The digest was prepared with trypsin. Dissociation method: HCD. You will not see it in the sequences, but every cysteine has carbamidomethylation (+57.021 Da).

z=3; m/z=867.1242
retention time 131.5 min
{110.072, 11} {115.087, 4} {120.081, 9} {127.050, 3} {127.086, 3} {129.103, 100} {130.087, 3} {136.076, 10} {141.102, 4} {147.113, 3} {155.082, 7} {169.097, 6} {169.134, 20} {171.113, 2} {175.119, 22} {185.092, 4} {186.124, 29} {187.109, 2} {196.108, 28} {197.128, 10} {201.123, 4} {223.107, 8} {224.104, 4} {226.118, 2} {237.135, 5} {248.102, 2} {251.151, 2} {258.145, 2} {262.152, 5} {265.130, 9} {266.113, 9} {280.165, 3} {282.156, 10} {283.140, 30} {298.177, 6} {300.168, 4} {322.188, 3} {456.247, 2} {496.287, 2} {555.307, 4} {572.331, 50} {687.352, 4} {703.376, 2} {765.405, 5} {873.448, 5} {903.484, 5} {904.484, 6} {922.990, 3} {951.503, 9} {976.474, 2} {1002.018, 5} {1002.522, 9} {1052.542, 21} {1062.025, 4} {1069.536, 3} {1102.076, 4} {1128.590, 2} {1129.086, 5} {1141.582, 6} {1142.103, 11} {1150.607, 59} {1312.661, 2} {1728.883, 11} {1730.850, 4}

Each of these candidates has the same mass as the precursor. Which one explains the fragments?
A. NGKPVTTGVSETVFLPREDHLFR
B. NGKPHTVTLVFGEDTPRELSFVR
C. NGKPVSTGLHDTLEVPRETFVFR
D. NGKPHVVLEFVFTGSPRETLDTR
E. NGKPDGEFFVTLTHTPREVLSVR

A - NGKPVTTGVSETVFLPREDHLFR. b and y ions matched: 15 for A, 4 for B, 8 for C, 4 for D and 4 for E.

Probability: 99%
Fragment assignments: imm H 110.072 | imm F 120.081 | VS-H2O internal 169.097 | PV-CO internal 169.134 | y1 175.119 | GK internal 186.124 | VS internal 187.109 | PV internal 197.128 | VT internal 201.123 | HL internal 251.151 | TGV internal 258.145 | PVT-H2O internal 280.165 | b3-H2O 282.156 | b3-NH3 283.140 | PVT internal 298.177 | b3 300.168 | y2 322.188 | PVTTG internal 456.247 | b5 496.287 | y4-NH3 555.307 | y4 572.331 | y5 687.352 | y12++ 765.405 | y14++ 873.448 | y15++ 922.990 | y16++ 951.503 | y17++ 1002.018 | y17++ 13C 1002.522 | y18++ 1052.542 | y8 1069.536 | y19++ 1102.076 | y20-H2O++ 1141.582 | y20-NH3++ 1142.103 | y20++ 1150.607 | y10-NH3 1312.661 | y14-NH3 1728.883